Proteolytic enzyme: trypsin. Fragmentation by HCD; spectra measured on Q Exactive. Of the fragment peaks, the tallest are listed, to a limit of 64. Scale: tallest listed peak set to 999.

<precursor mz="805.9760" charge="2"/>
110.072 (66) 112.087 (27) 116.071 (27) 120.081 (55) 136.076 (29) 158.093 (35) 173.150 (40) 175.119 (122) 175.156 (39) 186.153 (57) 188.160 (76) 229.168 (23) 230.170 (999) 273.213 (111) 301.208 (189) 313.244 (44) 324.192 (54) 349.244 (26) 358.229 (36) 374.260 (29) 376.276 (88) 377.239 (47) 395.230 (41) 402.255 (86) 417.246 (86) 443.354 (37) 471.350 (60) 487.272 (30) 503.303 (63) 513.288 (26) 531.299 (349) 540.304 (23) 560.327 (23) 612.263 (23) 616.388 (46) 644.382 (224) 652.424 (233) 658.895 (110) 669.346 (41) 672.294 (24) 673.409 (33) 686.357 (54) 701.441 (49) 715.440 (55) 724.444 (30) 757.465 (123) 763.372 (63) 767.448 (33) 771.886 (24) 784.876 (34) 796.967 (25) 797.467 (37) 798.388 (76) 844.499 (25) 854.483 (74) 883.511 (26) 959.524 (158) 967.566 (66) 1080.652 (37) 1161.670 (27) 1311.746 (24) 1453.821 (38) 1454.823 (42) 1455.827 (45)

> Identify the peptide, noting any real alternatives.
[TMT6plex]-ATEILSDK[TMT6plex]IY (99%)

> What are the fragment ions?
{"652.424": "y(3)", "767.448": "y(4)", "854.483": "y(5)", "967.566": "y(6)", "1080.652": "y(7)", "301.208": "b(1)", "402.255": "b(2)", "531.299": "b(3)", "644.382": "b(4)", "757.465": "b(5)", "844.499": "b(6)", "959.524": "b(7)", "658.895": "b(8)²⁺", "715.440": "b(9)²⁺", "513.288": "b(3)-H2O", "273.213": "a(1)", "374.260": "a(2)", "503.303": "a(3)", "616.388": "a(4)", "796.967": "precursor-H2O²⁺", "797.467": "precursor-NH3²⁺", "443.354": "int(K[TMT6plex]I-CO)", "471.350": "int(K[TMT6plex]I)", "560.327": "int(SDK[TMT6plex])", "673.409": "int(LSDK[TMT6plex])", "136.076": "Imm-Y", "230.170": "cleaved tag"}

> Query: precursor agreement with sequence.
The error is +2.6 ppm relative to the theoretical m/z of 805.9739.

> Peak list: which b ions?
b1, b2, b3, b4, b5, b6, b7, b8 and b9.